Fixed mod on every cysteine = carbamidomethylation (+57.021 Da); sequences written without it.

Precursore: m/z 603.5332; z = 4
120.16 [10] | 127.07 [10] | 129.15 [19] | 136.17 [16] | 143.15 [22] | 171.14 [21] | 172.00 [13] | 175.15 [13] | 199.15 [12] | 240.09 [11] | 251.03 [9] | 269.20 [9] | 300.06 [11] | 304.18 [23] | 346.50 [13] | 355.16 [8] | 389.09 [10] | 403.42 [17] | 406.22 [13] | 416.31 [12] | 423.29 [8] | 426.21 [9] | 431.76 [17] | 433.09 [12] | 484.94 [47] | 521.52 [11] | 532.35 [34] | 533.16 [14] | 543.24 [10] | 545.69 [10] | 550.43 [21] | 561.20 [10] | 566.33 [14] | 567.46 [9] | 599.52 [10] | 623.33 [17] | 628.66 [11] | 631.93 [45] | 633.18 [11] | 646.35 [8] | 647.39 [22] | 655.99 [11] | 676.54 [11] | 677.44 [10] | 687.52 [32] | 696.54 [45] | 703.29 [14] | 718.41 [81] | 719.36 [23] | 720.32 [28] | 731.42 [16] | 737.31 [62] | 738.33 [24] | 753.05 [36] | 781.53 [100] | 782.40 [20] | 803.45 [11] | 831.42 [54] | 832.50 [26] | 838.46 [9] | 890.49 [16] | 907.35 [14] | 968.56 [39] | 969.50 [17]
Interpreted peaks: {"175.15": "y1", "304.18": "y2", "532.35": "y4", "647.39": "y5", "718.41": "y6", "831.42": "y7", "968.56": "y8", "484.94": "y8++", "550.43": "y9++", "631.93": "y10++", "696.54": "y11++", "753.05": "y12++", "781.53": "y13++", "406.22": "b3", "566.33": "b4", "623.33": "b5", "737.31": "b6", "687.52": "y11-H2O++", "720.32": "b6-NH3", "890.49": "b8-NH3", "136.17": "imm Y", "533.16": "y4 isotope", "738.33": "b6 isotope", "832.50": "y7 isotope", "969.50": "y8 isotope"}
Candidates, best first:
#1 KNYCGNIGLEYMHIADVEER, confident
Modifications: only the fixed ones; Elemental formula: C103H159N29O34S2; Calculated mass: 2410.1046 Da; Precursor neutral mass: 2410.104 Da

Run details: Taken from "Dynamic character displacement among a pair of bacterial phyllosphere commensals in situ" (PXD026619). Organisms in this study: Rhizobium sp. Leaf68 and Sphingomonas sp. Leaf257. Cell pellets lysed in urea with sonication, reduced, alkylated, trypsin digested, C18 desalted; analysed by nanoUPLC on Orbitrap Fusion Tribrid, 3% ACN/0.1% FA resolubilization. The peptides result from digestion with trypsin. The mass spectrometer used was Orbitrap Fusion, with HCD as the fragmentation method. Fragment masses are of low resolution, good to about 0.5 m/z.